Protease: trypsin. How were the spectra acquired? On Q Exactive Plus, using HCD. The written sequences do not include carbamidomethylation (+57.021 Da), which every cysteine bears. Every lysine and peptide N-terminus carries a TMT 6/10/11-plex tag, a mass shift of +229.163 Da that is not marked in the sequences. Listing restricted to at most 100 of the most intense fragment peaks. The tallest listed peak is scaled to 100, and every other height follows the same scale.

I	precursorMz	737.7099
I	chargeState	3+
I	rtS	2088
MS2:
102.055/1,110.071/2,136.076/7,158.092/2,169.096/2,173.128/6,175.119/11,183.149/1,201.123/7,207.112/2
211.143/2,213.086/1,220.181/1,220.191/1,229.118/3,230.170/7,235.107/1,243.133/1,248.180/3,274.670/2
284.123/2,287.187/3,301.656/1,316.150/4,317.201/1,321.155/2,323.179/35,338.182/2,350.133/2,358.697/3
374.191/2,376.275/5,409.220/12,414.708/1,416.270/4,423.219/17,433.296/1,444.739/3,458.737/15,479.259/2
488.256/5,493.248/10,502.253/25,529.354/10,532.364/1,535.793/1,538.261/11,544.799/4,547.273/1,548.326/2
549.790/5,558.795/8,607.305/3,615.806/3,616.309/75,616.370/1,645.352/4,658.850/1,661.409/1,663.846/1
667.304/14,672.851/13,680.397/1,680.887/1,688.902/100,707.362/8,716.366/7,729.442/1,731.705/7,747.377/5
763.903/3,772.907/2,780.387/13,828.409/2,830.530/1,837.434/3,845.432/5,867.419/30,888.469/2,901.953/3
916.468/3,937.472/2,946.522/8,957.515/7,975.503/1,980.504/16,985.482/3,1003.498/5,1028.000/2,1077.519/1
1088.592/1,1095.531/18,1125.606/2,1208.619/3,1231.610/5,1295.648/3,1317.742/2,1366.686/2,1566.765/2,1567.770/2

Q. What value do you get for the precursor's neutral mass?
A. The neutral mass is 2210.108 Da, from (m/z − 1.00728) × 3.

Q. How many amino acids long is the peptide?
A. The peptide is 18 residues long.

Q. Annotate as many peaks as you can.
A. 175.119: y1 | 338.182: y2 | 409.220: y3 | 538.261: y4 | 667.304: y5 | 780.387: y6 | 867.419: y7 | 980.504: y8 | 1095.531: y9 | 1208.619: y10 | 1295.648: y11 | 1366.686: y12 | 1566.765: y14 | 645.352: b4 | 323.179: b4²⁺ | 358.697: b5²⁺ | 845.432: b6 | 423.219: b6²⁺ | 916.468: b7 | 458.737: b7²⁺ | 1003.498: b8 | 502.253: b8²⁺ | 558.795: b9²⁺ | 1231.610: b10 | 616.309: b10²⁺ | 672.851: b11²⁺ | 716.366: b12²⁺ | 772.907: b13²⁺ | 837.434: b14²⁺ | 901.953: b15²⁺ | 937.472: b16²⁺ | 158.092: y1-NH3 | 321.155: y2-NH3 | 1077.519: y9-H2O | 828.409: b6-NH3 | 414.708: b6-NH3²⁺ | 985.482: b8-H2O | 493.248: b8-H2O²⁺ | 549.790: b9-H2O²⁺ | 607.305: b10-H2O²⁺ | 663.846: b11-H2O²⁺ | 707.362: b12-H2O²⁺ | 763.903: b13-H2O²⁺ | 888.469: a7 | 975.503: a8 | 731.705: precursor-H2O³⁺ | 173.128: SL-CO internal | 201.123: SL internal | 207.112: AY-CO internal | 229.118: LD internal | 235.107: AY internal | 243.133: LE internal | 316.150: SLD internal | 102.055: immonium E | 136.076: immonium Y | 230.170: cleaved tag | 1567.770: y14+i

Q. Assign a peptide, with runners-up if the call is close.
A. RGSDAEASLDLSLEEAYR 99%

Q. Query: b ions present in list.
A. b4, b5, b6, b7, b8, b9, b10, b11, b12, b13, b14, b15 and b16.

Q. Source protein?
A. J domain-containing protein (DQK91_14940, A0A6P1ZGH8), residues 151 to 168.

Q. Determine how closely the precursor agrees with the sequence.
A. Theory gives m/z 737.7079; the error is then +2.7 ppm.

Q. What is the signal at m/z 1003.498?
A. The peak at m/z 1003.498 is b8: the first 8 residues (RGSDAEAS), charge 1+.